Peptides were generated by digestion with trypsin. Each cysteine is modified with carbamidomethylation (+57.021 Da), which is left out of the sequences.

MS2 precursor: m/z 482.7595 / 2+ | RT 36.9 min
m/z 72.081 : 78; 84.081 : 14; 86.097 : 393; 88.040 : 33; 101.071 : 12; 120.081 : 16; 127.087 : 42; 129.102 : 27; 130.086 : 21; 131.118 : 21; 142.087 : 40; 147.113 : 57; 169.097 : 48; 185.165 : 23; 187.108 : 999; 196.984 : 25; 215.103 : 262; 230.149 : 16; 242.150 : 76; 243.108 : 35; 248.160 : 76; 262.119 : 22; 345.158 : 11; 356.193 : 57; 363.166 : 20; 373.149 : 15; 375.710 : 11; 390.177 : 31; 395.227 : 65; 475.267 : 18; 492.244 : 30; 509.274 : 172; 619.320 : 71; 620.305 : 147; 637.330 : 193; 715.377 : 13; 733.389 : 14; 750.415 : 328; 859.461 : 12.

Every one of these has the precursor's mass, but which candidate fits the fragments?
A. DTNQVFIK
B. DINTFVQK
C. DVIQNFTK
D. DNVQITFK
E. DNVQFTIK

Chosen: C (DVIQNFTK).

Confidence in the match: very high
Marked peaks: imm. V (72.081); imm. K-NH3 (84.081); imm. L/I (86.097); a1 (88.040); imm. Q (101.071); imm. F (120.081); y1-H2O (129.102); y1-NH3 (130.086); y1 (147.113); a2 (187.108); b2 (215.103); y2-H2O (230.149); IQ internal (242.150); QN internal (243.108); y2 (248.160); NF internal (262.119); NFT-H2O internal (345.158); IQN internal (356.193); NFT internal (363.166); y6^2+ (375.710); QNF internal (390.177); y3 (395.227); y4-NH3 (492.244); y4 (509.274); y5-H2O (619.320); y5-NH3 (620.305); y5 (637.330); y6-NH3 (733.389); y6 (750.415)